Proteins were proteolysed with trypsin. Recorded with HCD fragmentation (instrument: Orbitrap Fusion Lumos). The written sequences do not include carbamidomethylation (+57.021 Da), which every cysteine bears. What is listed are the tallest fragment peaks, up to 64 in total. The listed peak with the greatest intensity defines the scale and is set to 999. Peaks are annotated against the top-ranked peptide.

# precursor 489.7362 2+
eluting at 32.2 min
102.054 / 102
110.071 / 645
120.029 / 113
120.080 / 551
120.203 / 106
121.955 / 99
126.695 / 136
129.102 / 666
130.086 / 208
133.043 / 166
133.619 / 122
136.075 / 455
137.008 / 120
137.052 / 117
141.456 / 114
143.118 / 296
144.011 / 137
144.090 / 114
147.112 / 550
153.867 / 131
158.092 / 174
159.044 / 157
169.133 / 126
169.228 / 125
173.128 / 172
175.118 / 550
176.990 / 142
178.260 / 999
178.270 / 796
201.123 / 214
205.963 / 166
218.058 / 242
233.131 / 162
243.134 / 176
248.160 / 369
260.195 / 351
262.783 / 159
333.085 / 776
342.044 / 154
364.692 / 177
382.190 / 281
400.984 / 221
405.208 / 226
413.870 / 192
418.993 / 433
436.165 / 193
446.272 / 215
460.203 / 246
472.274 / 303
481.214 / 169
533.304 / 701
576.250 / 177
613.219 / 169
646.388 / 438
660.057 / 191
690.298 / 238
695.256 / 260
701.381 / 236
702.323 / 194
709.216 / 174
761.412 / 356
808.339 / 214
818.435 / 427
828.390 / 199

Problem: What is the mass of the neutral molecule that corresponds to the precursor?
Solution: Applying (m/z − 1.00728) × 2 yields 977.458 Da.

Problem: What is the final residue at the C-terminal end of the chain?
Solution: It is arginine (R).

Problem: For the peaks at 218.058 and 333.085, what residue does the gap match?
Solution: The separation is 115.027, consistent with aspartate (D) at residue mass 115.027.

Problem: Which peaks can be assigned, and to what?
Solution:
m/z 175.12: y1
m/z 446.27: y4
m/z 533.30: y5
m/z 646.39: y6
m/z 761.41: y7
m/z 818.44: y8
m/z 218.06: b2
m/z 333.09: b3
m/z 158.09: y1-NH3
m/z 133.04: a1

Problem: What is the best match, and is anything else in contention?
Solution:
* CGDISSALR [0.99]

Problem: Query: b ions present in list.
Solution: b2 and b3.

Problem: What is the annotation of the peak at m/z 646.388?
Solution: Peak at m/z 646.388, assigned y6: the last 6 residues (ISSALR), charge 1+.

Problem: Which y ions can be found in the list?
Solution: y1, y4, y5, y6, y7 and y8.

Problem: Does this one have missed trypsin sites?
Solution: It has none.